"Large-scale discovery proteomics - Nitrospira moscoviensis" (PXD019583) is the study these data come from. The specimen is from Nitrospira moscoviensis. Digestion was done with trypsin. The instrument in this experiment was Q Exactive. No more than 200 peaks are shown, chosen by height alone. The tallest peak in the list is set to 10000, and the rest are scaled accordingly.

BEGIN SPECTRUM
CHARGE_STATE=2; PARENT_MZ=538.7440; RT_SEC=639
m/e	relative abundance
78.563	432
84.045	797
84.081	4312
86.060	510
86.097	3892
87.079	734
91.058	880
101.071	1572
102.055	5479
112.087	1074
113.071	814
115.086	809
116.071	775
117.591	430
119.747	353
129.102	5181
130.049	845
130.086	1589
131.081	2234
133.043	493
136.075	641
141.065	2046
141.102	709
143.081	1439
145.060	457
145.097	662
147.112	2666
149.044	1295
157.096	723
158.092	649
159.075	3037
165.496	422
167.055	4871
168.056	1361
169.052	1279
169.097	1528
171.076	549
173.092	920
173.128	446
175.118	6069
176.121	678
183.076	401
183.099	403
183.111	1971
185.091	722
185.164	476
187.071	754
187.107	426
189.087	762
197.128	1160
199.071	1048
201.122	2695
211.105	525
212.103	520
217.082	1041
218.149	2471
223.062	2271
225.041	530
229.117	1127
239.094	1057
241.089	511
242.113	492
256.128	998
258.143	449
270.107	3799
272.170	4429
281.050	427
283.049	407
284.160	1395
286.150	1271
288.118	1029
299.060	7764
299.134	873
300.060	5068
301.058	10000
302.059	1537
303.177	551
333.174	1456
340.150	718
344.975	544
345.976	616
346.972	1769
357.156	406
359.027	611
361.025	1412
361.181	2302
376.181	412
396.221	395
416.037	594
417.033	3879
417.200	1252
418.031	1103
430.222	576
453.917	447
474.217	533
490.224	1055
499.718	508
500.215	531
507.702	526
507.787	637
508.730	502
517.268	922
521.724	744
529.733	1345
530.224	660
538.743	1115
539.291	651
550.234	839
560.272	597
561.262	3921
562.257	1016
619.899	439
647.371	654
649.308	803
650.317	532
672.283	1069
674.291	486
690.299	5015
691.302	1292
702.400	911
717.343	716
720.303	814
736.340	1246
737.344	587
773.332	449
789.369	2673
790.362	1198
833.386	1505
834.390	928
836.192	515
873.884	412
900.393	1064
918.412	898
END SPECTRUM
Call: ASEVEAEGER 99%
Modified residues: none
Calculated monoisotopic mass: 1075.4782 Da
Mass error: -4.4 ppm
Explained intensity: 27%
From protein: HEAT repeat domain-containing protein (NITMOv2_4500, A0A0K2GJ22)
Position in protein: 378-387
Taxon: Nitrospira moscoviensis
Stretches of unproven order: A1-S2
Identified fragments: 175.118 [y1 +R], 361.181 [y3 +GE], 490.224 [y4 +E], 561.262 [y5 +A], 690.299 [y6 +E], 789.369 [y7 +V], 918.412 [y8 +E], 159.075 [b2 +AS], 288.118 [b3 +E], 773.332 [b8], 158.092 [y1-NH3], 286.150 [y2-H2O], 900.393 [y8-H2O], 141.065 [b2-H2O], 270.107 [b3-H2O], 131.081 [a2], 529.733 [precursor-H2O²⁺], 538.743 [precursor²⁺], 84.045 [imm E-H2O], 102.055 [imm E], 112.087 [imm R-NH3], 176.121 [y1 iso1], 691.302 [y6 iso1]